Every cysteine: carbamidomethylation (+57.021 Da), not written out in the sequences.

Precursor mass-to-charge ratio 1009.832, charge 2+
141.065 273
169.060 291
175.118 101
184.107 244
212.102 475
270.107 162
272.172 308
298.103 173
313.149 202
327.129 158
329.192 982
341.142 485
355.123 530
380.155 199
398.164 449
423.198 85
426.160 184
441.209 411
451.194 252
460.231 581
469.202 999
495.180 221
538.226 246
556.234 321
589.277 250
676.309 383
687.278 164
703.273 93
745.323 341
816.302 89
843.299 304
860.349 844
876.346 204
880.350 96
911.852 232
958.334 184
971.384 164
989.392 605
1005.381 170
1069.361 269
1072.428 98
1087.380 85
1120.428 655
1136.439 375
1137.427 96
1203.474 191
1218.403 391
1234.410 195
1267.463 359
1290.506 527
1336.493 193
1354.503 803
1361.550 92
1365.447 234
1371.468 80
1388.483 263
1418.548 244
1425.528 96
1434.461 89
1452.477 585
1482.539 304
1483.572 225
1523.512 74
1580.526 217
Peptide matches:
1) AS[Phospho]AEGASMM[Oxidation]EDS[Phospho]SEMGPR (prob. 70%)
2) AS[Phospho]AEGASM[Oxidation]MEDS[Phospho]SEMGPR (prob. 20%)
3) AS[Phospho]AEGASMM[Oxidation]EDSS[Phospho]EMGPR (prob. 10%)
The doubt is over which residue is modified.
Peaks accounted for (first sequence):
ion	m/z
b2-H3PO4	141.065
y1	175.118
b3-H3PO4	212.102
y2	272.172
y3	329.192
b4-H3PO4	341.142
b5-H3PO4	398.164
y4	460.231
b6-H3PO4	469.202
b7-H3PO4	556.234
y5	589.277
y6	676.309
b8-H3PO4	687.278
y7-H3PO4	745.323
y7	843.299
y8-H3PO4	860.349
y8	958.334
y9-H3PO4	989.392
y9-H2O	1069.361
y9	1087.380
y10-H3PO4	1136.439
y10-H3PO4 isotope	1137.427
y10	1234.410
y11-H3PO4	1267.463
y12-H3PO4	1354.503
y11	1365.447
y12-CH4SO	1388.483
y13-H3PO4	1425.528
y12-H2O	1434.461
y12	1452.477
y14-H3PO4	1482.539
y13	1523.512
y14	1580.526

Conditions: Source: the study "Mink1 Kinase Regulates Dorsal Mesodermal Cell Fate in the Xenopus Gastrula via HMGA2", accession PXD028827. Species sampled: Xenopus tropicalis. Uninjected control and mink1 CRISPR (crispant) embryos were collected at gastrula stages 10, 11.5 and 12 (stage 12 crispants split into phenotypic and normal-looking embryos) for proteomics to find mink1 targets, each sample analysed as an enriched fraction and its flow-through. Sample conditions: material: whole embryo lysate, soluble fraction; genotype: wild type; treatment: uninjected control; time: stage 11.5. The mass spectrometer used for acquisition was LTQ Orbitrap Elite.